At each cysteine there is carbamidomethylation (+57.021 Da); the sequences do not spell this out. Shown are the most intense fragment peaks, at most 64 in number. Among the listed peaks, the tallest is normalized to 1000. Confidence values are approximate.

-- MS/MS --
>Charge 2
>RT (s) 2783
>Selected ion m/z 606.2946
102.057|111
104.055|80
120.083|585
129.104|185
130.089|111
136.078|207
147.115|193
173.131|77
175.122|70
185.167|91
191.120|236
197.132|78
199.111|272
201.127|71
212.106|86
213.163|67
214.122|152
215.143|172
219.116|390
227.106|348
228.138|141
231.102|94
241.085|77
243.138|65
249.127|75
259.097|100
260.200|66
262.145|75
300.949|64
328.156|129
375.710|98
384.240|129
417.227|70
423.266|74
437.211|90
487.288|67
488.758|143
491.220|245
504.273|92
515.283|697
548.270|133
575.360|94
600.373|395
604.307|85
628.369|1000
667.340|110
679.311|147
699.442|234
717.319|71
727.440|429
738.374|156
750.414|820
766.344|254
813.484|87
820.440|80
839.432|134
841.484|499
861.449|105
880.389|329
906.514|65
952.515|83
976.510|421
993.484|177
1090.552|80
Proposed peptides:
* FALNSMMQNR, probability 0.98
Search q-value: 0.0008; Protein match: DNA-binding response regulator (BTBSAS_60094, A0A1D2KG87); Position in protein: 107-116; Species: Brochothrix thermosphacta
Annotation: {"104.06": "imm(M)", "120.08": "imm(F)", "175.12": "y1", "191.12": "a2", "219.12": "b2", "417.23": "y3", "548.27": "y4", "679.31": "y5", "766.34": "y6", "880.39": "y7", "993.48": "y8"}

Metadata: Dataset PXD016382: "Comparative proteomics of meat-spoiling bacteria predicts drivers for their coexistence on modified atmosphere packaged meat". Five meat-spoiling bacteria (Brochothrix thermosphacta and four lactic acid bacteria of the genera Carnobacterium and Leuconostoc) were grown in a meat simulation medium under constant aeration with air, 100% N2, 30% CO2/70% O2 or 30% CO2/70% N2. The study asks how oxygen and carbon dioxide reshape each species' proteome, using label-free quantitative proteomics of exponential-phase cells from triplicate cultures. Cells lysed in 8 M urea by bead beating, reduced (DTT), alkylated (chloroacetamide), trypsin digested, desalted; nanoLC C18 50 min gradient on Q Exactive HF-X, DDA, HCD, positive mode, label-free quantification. Sample conditions: material: bacterial cells; medium: meat simulation medium; time: exponential growth phase. Protein digestion was performed with trypsin. The mass spectrometer used was Q Exactive HF-X, with HCD as the fragmentation method.